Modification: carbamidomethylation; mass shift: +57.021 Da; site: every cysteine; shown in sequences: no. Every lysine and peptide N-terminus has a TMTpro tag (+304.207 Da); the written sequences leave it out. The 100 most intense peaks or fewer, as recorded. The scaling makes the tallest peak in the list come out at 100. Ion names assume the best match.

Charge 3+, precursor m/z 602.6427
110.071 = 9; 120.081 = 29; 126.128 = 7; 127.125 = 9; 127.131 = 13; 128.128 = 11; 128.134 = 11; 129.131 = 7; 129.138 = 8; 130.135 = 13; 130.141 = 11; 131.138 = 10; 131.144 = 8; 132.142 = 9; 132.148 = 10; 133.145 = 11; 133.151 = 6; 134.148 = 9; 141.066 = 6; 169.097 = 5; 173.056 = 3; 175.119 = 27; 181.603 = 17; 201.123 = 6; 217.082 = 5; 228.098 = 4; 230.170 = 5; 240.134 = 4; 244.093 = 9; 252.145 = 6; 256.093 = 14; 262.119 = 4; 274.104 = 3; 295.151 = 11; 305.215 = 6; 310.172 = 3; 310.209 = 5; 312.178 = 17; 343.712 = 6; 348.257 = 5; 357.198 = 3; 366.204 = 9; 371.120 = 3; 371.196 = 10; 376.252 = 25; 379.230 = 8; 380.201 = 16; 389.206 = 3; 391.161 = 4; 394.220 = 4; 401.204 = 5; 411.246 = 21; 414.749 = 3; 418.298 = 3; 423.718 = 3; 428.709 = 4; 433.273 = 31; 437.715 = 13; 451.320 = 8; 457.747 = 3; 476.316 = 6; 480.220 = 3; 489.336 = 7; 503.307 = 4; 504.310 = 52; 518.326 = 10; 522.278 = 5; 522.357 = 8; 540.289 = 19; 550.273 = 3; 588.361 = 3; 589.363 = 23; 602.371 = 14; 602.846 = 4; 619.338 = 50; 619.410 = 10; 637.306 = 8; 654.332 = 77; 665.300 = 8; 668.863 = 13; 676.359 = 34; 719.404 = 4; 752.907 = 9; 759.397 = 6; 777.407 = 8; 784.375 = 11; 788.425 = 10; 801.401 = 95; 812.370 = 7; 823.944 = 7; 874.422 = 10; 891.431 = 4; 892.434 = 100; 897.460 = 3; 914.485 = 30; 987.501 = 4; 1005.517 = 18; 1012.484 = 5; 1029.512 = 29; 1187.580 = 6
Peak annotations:
  892.43 b7
  801.40 y6
  654.33 y5
  504.31 b3
  619.34 b4
  676.36 b5
  433.27 b2
  914.49 y7
  1029.51 y8
  120.08 imm(F)
  175.12 y1
  376.25 b1
  411.25 y3
  540.29 y4
  1005.52 b8
  312.18 y2
  256.09 internal-DGT-18
  130.14 tag reporter
  127.13 tag reporter
  128.13 tag reporter
  130.14 tag reporter
  784.38 y6-17
  128.13 tag reporter
  133.15 tag reporter
  295.15 y2-17
  874.42 b7-18
  131.14 tag reporter
  132.15 tag reporter
  132.14 tag reporter
  134.15 tag reporter
  244.09 internal-NE
  127.13 tag reporter
  110.07 imm(H)
  129.14 tag reporter
  637.31 y5-17
  131.14 tag reporter
  777.41 b6
  129.13 tag reporter
  126.13 tag reporter
  476.32 a3
  1187.58 y10
  759.40 b6-18
  133.15 tag reporter
  305.22 whole tag
  217.08 internal-TD
  401.20 y6^2+
  522.28 y4-18
  348.26 a1
  1012.48 y8-17
  391.16 internal-FNE
  262.12 internal-FN
  394.22 y3-17
  987.50 b8-18
  274.10 internal-DGT
  173.06 internal-DG
  457.75 y7^2+
  480.22 internal-NEVH
  897.46 y7-17
Putative IDs:
* AGADGTDLFNEVHR (99%)
Bonds covered: 13 of 13
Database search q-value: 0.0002
Protein match: Cytochrome b5 reductase 4 (Cyb5r4, Q3TDX8)
Residues: 100-113
Taxon: Mus musculus

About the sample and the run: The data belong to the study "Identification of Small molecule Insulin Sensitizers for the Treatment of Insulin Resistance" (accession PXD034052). The biological source of the sample is Mus musculus. The sample: multiplex: pooled TMTpro-16plex channels of mixed experimental conditions. Protease: trypsin. Instrument: Orbitrap Eclipse (fragmentation by HCD).